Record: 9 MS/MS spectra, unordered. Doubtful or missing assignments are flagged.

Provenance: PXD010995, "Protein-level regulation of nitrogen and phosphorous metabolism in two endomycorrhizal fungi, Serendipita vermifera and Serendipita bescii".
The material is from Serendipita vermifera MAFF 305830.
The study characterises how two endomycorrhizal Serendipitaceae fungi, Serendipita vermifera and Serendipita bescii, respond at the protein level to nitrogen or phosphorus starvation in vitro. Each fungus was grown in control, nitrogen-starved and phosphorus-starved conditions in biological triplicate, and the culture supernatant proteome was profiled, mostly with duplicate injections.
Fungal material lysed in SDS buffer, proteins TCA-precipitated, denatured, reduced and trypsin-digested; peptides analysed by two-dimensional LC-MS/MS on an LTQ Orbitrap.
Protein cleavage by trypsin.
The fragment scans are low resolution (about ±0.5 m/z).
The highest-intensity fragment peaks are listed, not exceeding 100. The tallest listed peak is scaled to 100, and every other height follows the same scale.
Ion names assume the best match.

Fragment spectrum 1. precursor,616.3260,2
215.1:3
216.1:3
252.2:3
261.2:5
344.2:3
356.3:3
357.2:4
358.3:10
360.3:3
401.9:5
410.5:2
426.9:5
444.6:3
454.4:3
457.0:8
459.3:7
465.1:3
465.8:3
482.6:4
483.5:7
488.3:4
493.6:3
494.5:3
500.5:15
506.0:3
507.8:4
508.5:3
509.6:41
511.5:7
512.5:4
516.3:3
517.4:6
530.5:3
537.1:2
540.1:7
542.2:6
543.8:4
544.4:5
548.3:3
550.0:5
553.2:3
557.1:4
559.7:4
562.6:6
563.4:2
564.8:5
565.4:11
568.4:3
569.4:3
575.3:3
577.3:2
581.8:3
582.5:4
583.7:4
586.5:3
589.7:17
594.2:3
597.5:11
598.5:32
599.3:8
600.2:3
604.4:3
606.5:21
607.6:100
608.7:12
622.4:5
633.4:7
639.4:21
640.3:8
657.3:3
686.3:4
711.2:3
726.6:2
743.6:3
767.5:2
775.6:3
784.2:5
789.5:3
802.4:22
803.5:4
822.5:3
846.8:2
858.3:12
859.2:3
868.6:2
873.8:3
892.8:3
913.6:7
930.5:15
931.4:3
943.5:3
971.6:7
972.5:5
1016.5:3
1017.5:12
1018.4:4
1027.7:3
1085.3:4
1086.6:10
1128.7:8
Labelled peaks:
261.2: y2 +NK
639.4: y6
802.4: y7 +Y
930.5: y8 +Q
1017.5: y9 +S
509.6: y9++
215.1: b2 +LT
858.3: b8
971.6: b9 +L
357.2: y3-NH3
500.5: y9-H2O++
575.3: b5-H2O
633.4: b6-NH3
565.4: y5-NH3 or a5
607.6: precursor-H2O++
640.3: y6 13C
803.5: y7 13C
859.2: b8 13C
931.4: y8 13C
972.5: b9 13C
1018.4: y9 13C
Top hit: LTSQYGAHLNK (confident, 99%)

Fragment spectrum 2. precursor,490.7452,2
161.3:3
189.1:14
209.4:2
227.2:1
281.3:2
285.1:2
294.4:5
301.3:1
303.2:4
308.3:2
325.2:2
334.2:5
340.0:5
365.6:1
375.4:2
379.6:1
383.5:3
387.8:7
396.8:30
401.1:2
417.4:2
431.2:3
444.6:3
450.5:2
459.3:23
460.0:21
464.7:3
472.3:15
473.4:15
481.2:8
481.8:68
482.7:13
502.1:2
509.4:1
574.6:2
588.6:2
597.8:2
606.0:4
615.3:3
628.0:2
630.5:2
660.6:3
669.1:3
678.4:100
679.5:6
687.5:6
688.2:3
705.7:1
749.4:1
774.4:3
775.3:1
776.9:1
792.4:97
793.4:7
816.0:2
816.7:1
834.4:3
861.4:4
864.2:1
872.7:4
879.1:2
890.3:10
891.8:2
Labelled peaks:
678.4: y5
792.4: y6 +N
396.8: y6++
189.1: b2 +TS
303.2: b3 +N
687.5: b6 +PTW
834.4: b7 +F
774.4: y6-H2O
861.4: y7-H2O
481.8: precursor-H2O++
679.5: y5 13C
775.3: y6-H2O 13C
793.4: y6 13C
Top hit: TSNPTWFK (probable, 95%)

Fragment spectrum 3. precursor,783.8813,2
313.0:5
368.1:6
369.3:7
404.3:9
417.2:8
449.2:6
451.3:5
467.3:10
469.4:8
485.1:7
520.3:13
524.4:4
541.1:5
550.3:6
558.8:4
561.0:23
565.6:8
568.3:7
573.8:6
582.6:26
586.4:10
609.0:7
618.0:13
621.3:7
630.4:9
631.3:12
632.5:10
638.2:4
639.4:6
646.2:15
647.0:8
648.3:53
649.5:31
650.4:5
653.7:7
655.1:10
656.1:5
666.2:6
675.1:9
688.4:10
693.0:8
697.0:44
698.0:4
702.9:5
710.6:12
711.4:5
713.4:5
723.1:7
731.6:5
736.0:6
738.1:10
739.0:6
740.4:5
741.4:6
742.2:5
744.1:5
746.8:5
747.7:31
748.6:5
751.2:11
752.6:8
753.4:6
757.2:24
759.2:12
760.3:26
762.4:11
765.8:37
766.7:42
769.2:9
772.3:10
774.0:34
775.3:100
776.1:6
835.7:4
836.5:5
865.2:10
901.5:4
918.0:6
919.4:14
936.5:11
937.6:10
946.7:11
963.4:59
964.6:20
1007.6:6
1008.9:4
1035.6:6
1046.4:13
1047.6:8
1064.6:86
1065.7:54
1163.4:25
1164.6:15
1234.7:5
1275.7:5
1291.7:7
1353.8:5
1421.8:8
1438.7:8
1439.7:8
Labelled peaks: nothing assigned
Top hit: no peptide assigned

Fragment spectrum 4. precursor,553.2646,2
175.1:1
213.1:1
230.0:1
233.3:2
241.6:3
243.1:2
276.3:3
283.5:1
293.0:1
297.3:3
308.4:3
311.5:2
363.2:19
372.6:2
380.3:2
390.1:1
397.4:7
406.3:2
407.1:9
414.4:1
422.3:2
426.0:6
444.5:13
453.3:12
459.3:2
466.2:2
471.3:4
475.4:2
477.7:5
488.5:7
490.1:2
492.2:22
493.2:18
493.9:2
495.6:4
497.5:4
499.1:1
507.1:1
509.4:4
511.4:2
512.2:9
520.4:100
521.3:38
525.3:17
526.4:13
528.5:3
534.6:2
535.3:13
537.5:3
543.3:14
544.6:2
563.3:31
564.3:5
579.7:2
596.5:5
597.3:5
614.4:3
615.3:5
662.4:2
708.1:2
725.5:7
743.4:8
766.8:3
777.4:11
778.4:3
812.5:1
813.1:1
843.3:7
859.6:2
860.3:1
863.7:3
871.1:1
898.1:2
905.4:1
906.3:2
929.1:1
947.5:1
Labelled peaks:
276.3: y2 +TR
363.2: y3 +S
492.2: y4 +E
563.3: y5 +A
777.4: y7 +DV
453.3: y8++ +Q
543.3: b5
614.4: b6 +A
743.4: b7 +E
444.5: y8-H2O++
525.3: b5-H2O
596.5: b6-H2O
725.5: b7-H2O
564.3: y5 13C
778.4: y7 13C
Top hit: EAQDVAESTR (confident, 99%)

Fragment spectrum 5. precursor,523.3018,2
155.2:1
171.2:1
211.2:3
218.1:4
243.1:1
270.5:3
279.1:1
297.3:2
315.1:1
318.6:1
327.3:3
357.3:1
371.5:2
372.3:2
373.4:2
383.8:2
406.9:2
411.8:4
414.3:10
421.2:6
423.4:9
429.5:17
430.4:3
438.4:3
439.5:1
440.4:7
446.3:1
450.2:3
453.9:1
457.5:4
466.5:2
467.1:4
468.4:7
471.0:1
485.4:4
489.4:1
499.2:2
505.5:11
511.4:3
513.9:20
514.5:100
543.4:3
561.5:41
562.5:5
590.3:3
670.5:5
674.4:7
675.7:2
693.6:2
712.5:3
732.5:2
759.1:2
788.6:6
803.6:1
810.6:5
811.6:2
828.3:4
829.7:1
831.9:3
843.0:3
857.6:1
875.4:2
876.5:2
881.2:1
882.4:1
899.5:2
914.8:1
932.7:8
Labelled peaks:
218.1: y2 +AK
561.5: y5 +PFV
674.4: y6 +L
788.6: y7 +N
438.4: y8++ +S
932.7: y9 +G
372.3: b4
485.4: b5 +L
899.5: b9
543.4: y5-H2O
429.5: y8-H2O++
468.4: b5-NH3
712.5: b7-NH3
810.6: b8-H2O
514.5: precursor-H2O++
562.5: y5 13C
Top hit: LGSNLPFVAK (probable, 90%)

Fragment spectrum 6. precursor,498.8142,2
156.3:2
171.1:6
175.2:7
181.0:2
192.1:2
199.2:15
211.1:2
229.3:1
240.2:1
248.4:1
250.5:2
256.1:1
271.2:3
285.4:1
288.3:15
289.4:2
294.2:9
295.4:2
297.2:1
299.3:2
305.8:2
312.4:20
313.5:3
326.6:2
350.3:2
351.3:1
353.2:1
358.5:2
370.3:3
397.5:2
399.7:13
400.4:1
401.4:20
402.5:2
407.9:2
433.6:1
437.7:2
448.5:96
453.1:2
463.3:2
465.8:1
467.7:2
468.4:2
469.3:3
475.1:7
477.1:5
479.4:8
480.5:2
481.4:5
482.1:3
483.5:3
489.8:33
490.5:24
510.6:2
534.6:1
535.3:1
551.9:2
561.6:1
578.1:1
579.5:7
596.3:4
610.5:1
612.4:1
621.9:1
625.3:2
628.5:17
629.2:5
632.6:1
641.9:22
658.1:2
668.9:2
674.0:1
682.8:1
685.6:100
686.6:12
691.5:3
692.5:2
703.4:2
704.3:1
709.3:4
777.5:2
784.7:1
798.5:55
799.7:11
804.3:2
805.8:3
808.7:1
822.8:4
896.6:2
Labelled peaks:
175.2: y1 +R
288.3: y2 +I
401.4: y3 +I
628.5: y5 +QV
685.6: y6 +G
798.5: y7 +L
399.7: y7++
448.5: y8++ +P
199.2: b2 +TP
312.4: b3 +L
596.3: b6 +GQV
271.2: y2-NH3
483.5: y4-NH3
294.2: b3-H2O
479.4: b5-H2O
579.5: b6-NH3
691.5: b7-H2O
489.8: precursor-H2O++
402.5: y3 13C
686.6: y6 13C
799.7: y7 13C
Top hit: TPLGQVIIR (confident, 99%)

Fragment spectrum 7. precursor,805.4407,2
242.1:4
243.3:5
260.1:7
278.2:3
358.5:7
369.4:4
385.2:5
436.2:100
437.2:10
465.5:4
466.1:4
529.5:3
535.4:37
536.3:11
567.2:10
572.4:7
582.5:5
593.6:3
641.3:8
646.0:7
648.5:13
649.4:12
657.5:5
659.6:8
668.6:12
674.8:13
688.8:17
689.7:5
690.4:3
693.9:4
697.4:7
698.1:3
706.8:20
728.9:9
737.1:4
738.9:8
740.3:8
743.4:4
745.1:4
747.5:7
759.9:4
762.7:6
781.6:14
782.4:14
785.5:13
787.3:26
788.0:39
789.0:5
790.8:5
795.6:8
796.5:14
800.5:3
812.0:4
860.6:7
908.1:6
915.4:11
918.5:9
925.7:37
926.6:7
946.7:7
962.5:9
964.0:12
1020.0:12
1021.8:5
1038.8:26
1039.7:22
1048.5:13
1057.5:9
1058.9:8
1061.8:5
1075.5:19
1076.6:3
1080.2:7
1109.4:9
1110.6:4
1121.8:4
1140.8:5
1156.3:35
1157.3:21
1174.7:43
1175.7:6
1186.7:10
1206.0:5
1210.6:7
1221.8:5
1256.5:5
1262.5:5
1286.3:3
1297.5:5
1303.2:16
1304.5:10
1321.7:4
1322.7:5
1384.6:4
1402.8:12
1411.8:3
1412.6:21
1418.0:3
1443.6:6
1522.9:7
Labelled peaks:
436.2: y3 +FNR
535.4: y4 +V
648.5: y5 +L
925.7: y7 +NY
1038.8: y8 +L
1210.6: y10 +TA
1411.8: y13 +GGS
706.8: y13++
572.4: b7
962.5: b10 +LNY
1075.5: b11 +L
1174.7: b12 +V
1321.7: b13 +F
781.6: b9-H2O
782.4: b9-NH3
1057.5: b11-H2O
657.5: a8
796.5: precursor-H2O++
437.2: y3 13C
536.3: y4 13C
926.6: y7 13C
1076.6: b11 13C
1175.7: b12 13C
Top hit: VVGGSTALNYLVFNR (confident, 99%)

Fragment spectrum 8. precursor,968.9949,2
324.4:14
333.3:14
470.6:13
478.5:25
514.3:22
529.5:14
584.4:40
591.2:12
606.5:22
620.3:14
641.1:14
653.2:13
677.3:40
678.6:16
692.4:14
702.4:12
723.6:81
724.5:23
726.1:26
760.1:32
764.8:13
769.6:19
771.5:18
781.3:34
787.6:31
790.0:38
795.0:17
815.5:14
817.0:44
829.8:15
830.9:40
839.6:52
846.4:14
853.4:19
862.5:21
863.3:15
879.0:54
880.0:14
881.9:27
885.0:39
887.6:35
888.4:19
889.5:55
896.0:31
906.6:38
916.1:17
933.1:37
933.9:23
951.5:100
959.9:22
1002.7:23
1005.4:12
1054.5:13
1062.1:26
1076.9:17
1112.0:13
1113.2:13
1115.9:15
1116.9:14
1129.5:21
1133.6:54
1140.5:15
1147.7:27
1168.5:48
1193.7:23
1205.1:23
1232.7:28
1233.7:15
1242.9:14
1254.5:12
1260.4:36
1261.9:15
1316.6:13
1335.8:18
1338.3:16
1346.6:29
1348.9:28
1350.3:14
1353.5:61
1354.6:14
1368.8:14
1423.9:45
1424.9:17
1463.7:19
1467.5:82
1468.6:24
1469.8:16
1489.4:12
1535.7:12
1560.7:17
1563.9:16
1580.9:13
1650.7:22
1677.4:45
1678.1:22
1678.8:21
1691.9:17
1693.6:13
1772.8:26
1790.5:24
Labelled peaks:
620.3: y6
677.3: y7 +G
889.5: y9 +VI
1002.7: y10 +L
1463.7: y15
1260.4: b12
1691.9: b17
1129.5: b11-H2O
1772.8: b18-H2O
959.9: precursor-H2O++
Top hit: SC[Carbamidomethyl]IIDSGTTLVIGDTASVK (confident, 99%)

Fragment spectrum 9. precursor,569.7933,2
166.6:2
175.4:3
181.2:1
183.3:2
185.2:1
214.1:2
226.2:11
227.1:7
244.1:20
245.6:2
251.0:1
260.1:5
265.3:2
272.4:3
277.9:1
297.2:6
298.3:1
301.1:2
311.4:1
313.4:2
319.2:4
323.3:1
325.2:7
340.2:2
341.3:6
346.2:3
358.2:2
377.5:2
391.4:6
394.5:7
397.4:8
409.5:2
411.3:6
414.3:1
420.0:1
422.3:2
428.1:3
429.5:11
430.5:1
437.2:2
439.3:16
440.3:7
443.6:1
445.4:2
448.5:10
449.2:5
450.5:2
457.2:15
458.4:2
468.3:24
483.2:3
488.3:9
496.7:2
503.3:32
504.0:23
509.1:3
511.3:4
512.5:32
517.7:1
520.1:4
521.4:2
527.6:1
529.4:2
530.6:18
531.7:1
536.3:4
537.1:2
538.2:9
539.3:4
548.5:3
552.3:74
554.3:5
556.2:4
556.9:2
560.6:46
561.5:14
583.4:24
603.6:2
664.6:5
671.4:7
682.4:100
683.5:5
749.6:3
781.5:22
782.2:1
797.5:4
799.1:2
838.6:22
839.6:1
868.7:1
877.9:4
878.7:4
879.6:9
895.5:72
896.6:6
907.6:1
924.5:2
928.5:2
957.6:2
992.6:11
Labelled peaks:
397.4: y3 +HLK
468.3: y4 +A
583.4: y5 +D
682.4: y6 +V
781.5: y7 +V
838.6: y8 +G
895.5: y9 +G
448.5: y9++
512.5: y10++ +Q
244.1: b2 +DQ
301.1: b3 +G
358.2: b4 +G
457.2: b5 +V
671.4: b7 +VD
879.6: b9 +AH
992.6: b10 +L
664.6: y6-H2O
226.2: b2-H2O
439.3: b5-H2O
538.2: b6-H2O
560.6: precursor-H2O++
683.5: y6 13C
839.6: y8 13C
896.6: y9 13C
Top hit: DQGGVVDAHLK (confident, 99%)